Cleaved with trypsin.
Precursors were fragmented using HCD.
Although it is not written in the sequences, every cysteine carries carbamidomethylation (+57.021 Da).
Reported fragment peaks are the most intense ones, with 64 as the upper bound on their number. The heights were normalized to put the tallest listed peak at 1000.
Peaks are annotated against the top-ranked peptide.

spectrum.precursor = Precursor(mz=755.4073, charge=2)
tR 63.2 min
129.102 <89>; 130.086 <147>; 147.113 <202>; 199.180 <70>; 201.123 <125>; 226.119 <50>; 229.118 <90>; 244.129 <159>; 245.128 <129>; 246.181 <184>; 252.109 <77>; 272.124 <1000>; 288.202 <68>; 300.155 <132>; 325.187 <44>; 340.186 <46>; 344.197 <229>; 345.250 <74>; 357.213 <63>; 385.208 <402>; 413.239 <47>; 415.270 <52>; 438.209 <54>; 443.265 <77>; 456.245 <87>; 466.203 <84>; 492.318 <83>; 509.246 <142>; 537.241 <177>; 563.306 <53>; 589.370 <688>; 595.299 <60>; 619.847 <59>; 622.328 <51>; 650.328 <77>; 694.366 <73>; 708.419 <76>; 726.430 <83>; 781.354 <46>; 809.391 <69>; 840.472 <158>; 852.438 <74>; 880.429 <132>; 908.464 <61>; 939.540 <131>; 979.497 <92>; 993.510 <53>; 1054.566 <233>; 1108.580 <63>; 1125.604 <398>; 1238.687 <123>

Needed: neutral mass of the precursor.
A neutral mass of 1508.800 Da follows from (m/z − 1.00728) × 2.

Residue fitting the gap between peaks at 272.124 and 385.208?
Gap of 113.084 observed, consistent with residue mass 113.084 for leucine or isoleucine (L/I).

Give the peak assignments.
147.11: y1 +K, 246.18: y2 +V, 345.25: y3 +V, 492.32: y4 +F, 589.37: y5 +P, 726.43: y6 +H, 840.47: y7 +N, 939.54: y8 +V, 1054.57: y9 +D, 1125.60: y10 +A, 563.31: y10^2+, 1238.69: y11 +L, 619.85: y11^2+, 272.12: b2 +(carb)-DI, 385.21: b3 +L, 456.25: b4 +A, 129.10: y1-H2O, 130.09: y1-NH3, 1108.58: y10-NH3, 244.13: a2, 357.21: a3, 245.13: int PF, 252.11: int NH, 300.16: int LAD, 344.20: int PFV, 413.24: int ILAD, 443.27: int PFVV, 466.20: int DVNH

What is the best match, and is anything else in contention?
* (carb)-DILADVNHPFVVK [99%]

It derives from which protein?
Ribosomal protein S6 kinase alpha-1 (RPS6KA1, Q15418), residues 114 to 126.

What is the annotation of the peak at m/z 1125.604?
m/z 1125.604 is identified as y10, representing the last 10 residues (ADVNHPFVVK), charge 1+.

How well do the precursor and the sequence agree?
Taking 755.4066 as the calculated m/z, the error equals +0.9 ppm.